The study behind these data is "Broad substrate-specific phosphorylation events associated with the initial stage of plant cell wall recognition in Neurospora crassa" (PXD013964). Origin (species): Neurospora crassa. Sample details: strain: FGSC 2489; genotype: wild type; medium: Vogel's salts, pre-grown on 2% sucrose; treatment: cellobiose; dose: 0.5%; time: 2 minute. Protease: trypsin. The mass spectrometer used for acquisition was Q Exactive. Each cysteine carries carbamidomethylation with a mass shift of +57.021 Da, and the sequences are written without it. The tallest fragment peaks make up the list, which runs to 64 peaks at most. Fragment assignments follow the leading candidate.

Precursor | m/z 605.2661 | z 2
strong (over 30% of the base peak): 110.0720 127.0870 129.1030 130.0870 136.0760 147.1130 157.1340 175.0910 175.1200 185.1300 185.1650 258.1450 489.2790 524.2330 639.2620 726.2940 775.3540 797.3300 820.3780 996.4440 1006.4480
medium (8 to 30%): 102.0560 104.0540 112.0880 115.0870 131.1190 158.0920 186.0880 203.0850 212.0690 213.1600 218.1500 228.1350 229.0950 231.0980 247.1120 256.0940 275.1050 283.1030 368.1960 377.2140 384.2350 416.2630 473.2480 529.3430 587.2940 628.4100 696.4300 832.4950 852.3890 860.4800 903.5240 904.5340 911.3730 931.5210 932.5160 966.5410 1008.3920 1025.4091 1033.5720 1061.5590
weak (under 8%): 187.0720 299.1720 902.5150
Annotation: {"y1": 175.12, "y4": 524.23, "y5": 639.26, "y6": 726.29, "y7": 797.33, "y8": 911.37, "y9": 1025.41, "b2": 185.13, "b3": 299.17, "y1-NH3": 158.09, "y9-NH3": 1008.39, "a2": 157.13, "immonium M": 104.05, "immonium R-NH3": 112.09}
Proposed peptide: LANNASDSMMR
Reliability: strong, 90%
Mass error: -8.4 ppm
Share of listed intensity explained: 26%
Species: Neurospora crassa
Neutral mass: 1208.518 Da